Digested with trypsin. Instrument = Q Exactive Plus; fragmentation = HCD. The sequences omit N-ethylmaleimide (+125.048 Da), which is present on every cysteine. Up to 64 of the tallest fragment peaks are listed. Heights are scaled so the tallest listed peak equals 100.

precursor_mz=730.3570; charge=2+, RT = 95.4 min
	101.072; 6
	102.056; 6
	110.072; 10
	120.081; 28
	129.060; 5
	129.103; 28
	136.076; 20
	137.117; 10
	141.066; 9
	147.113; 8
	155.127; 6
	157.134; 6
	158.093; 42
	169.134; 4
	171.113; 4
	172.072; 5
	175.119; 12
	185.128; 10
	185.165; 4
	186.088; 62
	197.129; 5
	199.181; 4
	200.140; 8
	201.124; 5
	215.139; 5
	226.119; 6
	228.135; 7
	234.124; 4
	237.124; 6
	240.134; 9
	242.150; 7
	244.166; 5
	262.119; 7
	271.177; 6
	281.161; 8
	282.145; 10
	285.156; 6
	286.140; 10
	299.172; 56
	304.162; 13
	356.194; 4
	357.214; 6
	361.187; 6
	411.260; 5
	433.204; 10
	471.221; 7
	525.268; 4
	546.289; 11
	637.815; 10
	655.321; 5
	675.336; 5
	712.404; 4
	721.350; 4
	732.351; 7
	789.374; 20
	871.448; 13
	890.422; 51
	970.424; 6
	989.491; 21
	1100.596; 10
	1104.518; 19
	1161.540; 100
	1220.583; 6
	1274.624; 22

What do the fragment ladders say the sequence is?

Precursor m/z = 730.3570, charge = 2+, neutral mass = 1458.699 Da.

Series: y; read from: C-terminus; start: water plus a proton (19.018):
y1 175.119: +156.101 = R
y2 304.162: +129.043 = E
y3 433.204: +129.042 = perhaps E
y4 546.289: +113.085 = L/I
y5 675.336: +129.047 = E
y6 789.374: +114.038 = N
y7 890.422: +101.048 = T
y8 989.491: +99.069 = V
y9 1104.518: +115.027 = D
y10 1161.540: +57.022 = G
y11 1274.624: +113.084 = L/I
Remainder from the last y ion to MH+: 185.08 = possibly A + N, or G + Q

Start at 1.007 (a proton) and follow the b series from the N-terminus:
b2 186.088: +185.081 = possibly A + N, or G + Q
b3 299.172: +113.084 = L/I
b4 356.194: +57.022 = G
b5 471.221: +115.027 = D

Result: [gap 185.081]LGDVTNEL[gap 129.042]ER, incomplete where a mass is shown. Read L as L or I.

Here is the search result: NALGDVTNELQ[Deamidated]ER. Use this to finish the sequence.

185.081 Da is NA, whose residues add up to 185.080.
129.042 Da is Q[Deamidated], whose residues add up to 129.043.
The peptide's calculated mass is 1458.695 Da.

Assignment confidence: confident, 99%
Assigned peaks: 102.056 immonium E, 157.134 int. AL-CO, 158.093 a2, 171.113 int. LG, 175.119 y1, 185.128 int. AL, 186.088 b2, 201.124 int. VT, 242.150 int. ALG, 271.177 a3, 281.161 b3-H2O, 282.145 b3-NH3, 286.140 int. LGD, 299.172 b3, 304.162 y2, 356.194 b4, 433.204 y3, 471.221 b5, 546.289 y4, 637.815 y11++, 675.336 y5, 721.350 precursor-H2O++, 789.374 y6, 890.422 y7, 989.491 y8, 1104.518 y9, 1161.540 y10, 1274.624 y11